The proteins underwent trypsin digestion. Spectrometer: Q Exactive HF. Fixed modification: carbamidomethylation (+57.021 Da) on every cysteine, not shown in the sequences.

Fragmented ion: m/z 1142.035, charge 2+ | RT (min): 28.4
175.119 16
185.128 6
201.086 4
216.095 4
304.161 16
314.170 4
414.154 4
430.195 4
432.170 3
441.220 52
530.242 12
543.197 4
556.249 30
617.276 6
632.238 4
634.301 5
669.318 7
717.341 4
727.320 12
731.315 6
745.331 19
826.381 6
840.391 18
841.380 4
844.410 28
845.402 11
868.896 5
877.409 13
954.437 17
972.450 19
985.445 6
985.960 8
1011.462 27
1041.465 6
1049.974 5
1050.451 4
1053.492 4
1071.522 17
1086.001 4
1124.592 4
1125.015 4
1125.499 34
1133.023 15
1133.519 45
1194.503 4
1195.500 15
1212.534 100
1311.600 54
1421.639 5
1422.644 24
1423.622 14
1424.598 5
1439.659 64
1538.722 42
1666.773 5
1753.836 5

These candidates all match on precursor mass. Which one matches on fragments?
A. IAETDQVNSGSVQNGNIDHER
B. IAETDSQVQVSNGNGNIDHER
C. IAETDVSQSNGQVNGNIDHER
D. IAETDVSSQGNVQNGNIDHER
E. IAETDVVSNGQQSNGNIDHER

B, i.e. IAETDSQVQVSNGNGNIDHER. How many b and y ions match? 13 for A, 25 for B, 16 for C, 13 for D and 14 for E.

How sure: confident, 99%
Annotation:
  175.119 y1 +R
  304.161 y2 +E
  441.220 y3 +H
  556.249 y4 +D
  840.391 y7 +GNI
  954.437 y8 +N
  1011.462 y9 +G
  1125.499 y10 +N
  1212.534 y11 +S
  1311.600 y12 +V
  1439.659 y13 +Q
  1538.722 y14 +V
  1666.773 y15 +Q
  1753.836 y16 +S
  877.409 y16²⁺
  985.445 y18²⁺ +TD
  1049.974 y19²⁺ +E
  185.128 b2 +IA
  314.170 b3 +E
  530.242 b5 +TD
  617.276 b6 +S
  745.331 b7 +Q
  844.410 b8 +V
  972.450 b9 +Q
  1071.522 b10 +V
  1194.503 y11-H2O
  1195.500 y11-NH3
  1421.639 y13-H2O
  1422.644 y13-NH3
  868.896 y16-NH3²⁺
  1041.465 y19-NH3²⁺
  727.320 b7-H2O
  826.381 b8-H2O
  717.341 a7
  1133.023 precursor-H2O²⁺
  1133.519 precursor-NH3²⁺
  201.086 int. AE
  430.195 int. DSQV
  432.170 int. TDSQ